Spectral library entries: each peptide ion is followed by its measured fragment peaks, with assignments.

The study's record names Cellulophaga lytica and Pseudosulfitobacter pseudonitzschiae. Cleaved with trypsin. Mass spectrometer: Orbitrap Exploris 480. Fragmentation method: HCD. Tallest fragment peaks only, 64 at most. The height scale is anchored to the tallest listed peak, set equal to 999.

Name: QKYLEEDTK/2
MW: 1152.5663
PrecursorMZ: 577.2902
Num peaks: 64
104.053 134
110.071 53
120.081 122
129.102 730 y1-H2O
129.114 43
130.086 117 y1-NH3
136.075 184 imm Y
147.113 342 y1
173.128 42
175.119 74
207.113 48
212.139 44
222.124 94
230.150 93 y2-H2O
239.150 396 b2-H2O
240.134 395 b2-NH3
244.165 56
248.160 716 y2
260.196 155
317.217 110
318.112 557
318.157 43
346.157 74 y3-NH3
355.071 120
363.187 136 y3
375.201 44
385.186 157
391.238 132
402.215 43 b3-H2O
403.200 367 b3-NH3
406.198 66 internal-YLE
420.225 84 b3
431.195 130
445.216 108
475.747 83
488.290 67
492.231 175 y4
503.252 44
513.263 77 y8^2+
516.281 138 b4-NH3
533.293 92
559.285 261
559.777 90
568.285 999 prec-H2O^2+
603.260 53 y5-H2O
621.275 343 y5
644.340 45 b5-H2O
645.335 45
650.270 53
711.407 86
734.357 421 y6
752.367 79
817.383 57
878.466 72
879.424 57
888.411 305 b7-H2O
889.401 231 b7-NH3
892.413 54
897.421 909 y7
952.522 76
989.469 45 b8-H2O
1005.494 61
1006.486 71
1025.513 52 y8
Posterior probability: 0.99

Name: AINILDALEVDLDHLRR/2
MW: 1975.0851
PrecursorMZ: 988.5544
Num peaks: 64
109.842 153
109.898 225
120.081 492
129.103 152
136.076 132
159.092 224
169.133 110
175.120 227 y1
197.128 158
200.139 999
227.104 122
228.134 511
299.172 246 b3
322.189 119
375.200 473
376.209 128
412.256 216 b4
581.368 704 y4
634.331 449
668.878 516 y11^2+
711.406 177 b7
732.867 186
733.365 194
748.372 279
809.480 370 y6
860.324 137
876.441 152
933.454 888
935.452 116
945.522 243
953.544 124 b9
962.961 198
963.486 118
979.549 223 prec-H2O^2+
980.050 491 prec-NH3^2+
982.521 223
1044.492 185
1046.540 302
1049.556 140
1050.042 157
1094.574 121
1099.560 112
1101.028 231
1117.593 377
1118.578 224
1147.445 164
1151.542 476
1167.601 130
1193.137 140
1193.645 255
1217.660 130
1244.577 239
1245.062 540
1294.521 184
1295.106 263
1295.590 743
1296.562 179
1361.712 146
1369.139 317
1370.081 122
1396.737 112
1442.735 508
1444.695 161
1521.665 265
Posterior probability: 0.99

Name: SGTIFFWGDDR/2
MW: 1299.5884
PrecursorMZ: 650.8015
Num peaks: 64
104.716 31
120.081 89 imm F
129.102 56
136.076 156
157.134 41
169.134 33
175.119 132 y1
185.128 64
187.144 65 internal-TI-CO
200.103 58
215.139 38 internal-TI
218.114 29 a3
228.098 152 b3-H2O
233.165 40 internal-IF-CO
235.119 46
243.134 40
246.109 235 b3
246.157 359
251.103 67
261.161 29 internal-IF
279.097 292
290.146 200 y2
300.156 51
306.168 51
313.187 155
314.170 27
331.198 45 a4
341.182 137 b4-H2O
348.155 38
350.135 397
354.693 187
359.190 51 b4
361.182 62
375.167 43
410.207 53
417.214 42
429.199 35
435.224 60
443.227 27
462.194 194 y4
463.225 111
474.264 64
475.755 31
478.261 26
479.178 36
488.249 70 b5-H2O
511.275 76
568.787 30
592.265 27
601.848 40
611.326 61
635.320 33 b6-H2O
648.272 390 y5
708.379 999
795.343 665 y6
819.406 51
837.420 276
942.411 990 y7
950.511 113
1021.537 85
1022.562 52
1054.490 29
1055.494 165 y8
1136.575 45
Posterior probability: 0.99

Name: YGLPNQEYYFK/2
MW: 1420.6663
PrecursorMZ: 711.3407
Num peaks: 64
104.053 637
129.103 423 y1-H2O
130.086 193 y1-NH3
136.076 317 imm Y
147.113 429 y1
159.092 86
186.125 170
198.088 77
201.069 216
204.135 520
212.104 84
216.099 226
218.097 97
221.093 378 b2
229.065 149
246.091 739
291.167 941
294.183 103 y2
329.129 81
347.140 304
404.250 240
457.246 102 y3
461.183 89
470.299 105
517.335 342
536.242 80 y8-NH3^2+
537.813 132
544.756 732 y8^2+
548.214 159
557.328 98
579.336 225
588.337 749
601.302 101 y9^2+
620.310 109 y4
626.265 81
627.841 74
628.341 81
628.828 104
632.370 332
633.365 115
636.352 107
636.849 132
645.358 440
650.842 197
670.409 86
693.364 160
701.872 334
702.370 641
749.352 100 y5
760.457 613
795.339 98
873.545 275
877.421 135 y6
904.418 214
960.572 500
991.455 256 y7
1017.503 197
1057.598 129
1074.617 354
1088.504 999 y8
1130.590 173
1175.661 476
1258.597 90 y10
1289.706 128
Posterior probability: 0.99

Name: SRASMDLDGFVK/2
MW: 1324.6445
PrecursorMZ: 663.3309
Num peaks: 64
103.716 33
110.071 18
120.046 16
120.058 37
120.081 569 imm F
120.168 13
129.102 317 y1-H2O
130.086 248 y1-NH3
131.065 17
136.076 21
147.113 555 y1
147.128 15
177.102 35 internal-GF-CO
205.097 27 internal-GF
219.149 14
227.114 92 b2-NH3
228.171 52 y2-H2O
244.141 40 b2
246.181 370 y2
286.139 16 internal-LDG
298.153 21 b3-NH3
315.177 17 b3
320.127 14 internal-DGF
367.182 23
381.184 25 b7^2+
393.249 49 y3
438.698 103 b8^2+
450.271 395 y4
458.204 21 b9-H2O^2+
467.209 108 b9^2+
489.720 22
517.740 29
526.745 74
533.250 50 b5
540.744 30 b10^2+
565.298 59 y5
611.302 20 y11-NH3^2+
630.262 15 b6-H2O
633.260 15
638.766 14
645.811 22
648.276 484 b6
654.331 163 prec-H2O^2+
678.381 160 y6
761.362 92 b7
778.387 28
793.411 40 y7
804.405 27
858.383 15 b8-H2O
876.389 689 b8
905.421 15 a9
915.390 13
924.454 27 y8
933.411 836 b9
1011.489 58 y9
1052.484 358 a10
1062.471 25 b10-H2O
1080.479 999 b10
1082.517 111 y10
1151.554 336 a11
1179.203 16
1179.548 441 b11
1196.568 24
1197.568 38
Posterior probability: 0.99